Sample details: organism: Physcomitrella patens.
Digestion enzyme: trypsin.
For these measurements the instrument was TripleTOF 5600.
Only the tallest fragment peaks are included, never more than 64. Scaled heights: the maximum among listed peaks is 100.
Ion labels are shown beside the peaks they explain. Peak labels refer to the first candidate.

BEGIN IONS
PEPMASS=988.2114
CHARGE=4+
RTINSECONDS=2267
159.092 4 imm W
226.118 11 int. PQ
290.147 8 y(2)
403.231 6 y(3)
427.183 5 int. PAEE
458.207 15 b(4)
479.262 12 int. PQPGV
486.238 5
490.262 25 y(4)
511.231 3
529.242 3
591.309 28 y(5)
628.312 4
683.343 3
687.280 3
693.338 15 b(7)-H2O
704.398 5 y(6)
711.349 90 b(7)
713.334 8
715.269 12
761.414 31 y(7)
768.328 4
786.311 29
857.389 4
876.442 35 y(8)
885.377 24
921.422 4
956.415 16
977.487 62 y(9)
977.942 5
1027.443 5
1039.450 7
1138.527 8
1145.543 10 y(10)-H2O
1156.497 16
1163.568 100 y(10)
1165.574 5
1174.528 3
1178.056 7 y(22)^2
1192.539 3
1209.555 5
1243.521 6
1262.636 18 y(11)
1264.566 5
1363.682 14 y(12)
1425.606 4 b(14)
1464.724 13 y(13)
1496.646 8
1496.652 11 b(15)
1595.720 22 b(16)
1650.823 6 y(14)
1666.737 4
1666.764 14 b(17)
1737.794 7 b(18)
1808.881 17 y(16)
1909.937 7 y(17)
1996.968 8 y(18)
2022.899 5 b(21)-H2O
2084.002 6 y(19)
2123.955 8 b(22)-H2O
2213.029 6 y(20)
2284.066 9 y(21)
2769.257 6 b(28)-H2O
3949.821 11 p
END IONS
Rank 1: MTPQPGVPAEEC[+57.0215]GAAVAAESSTGTWTTVWTDGLTSLDR
Match probability: 99%
Modifications: carbamidomethylation on C12
Elemental formula: C168H261N45O61S2
Calculated monoisotopic mass: 3948.8146 Da
Error: +0.5 ppm
Intensity explained: 77%
Backbone bonds with an ion: 24 of 37
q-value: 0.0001
Order taken from the database: M1-Q4, P5-V7, P8-A14, G23-T24, D37-R38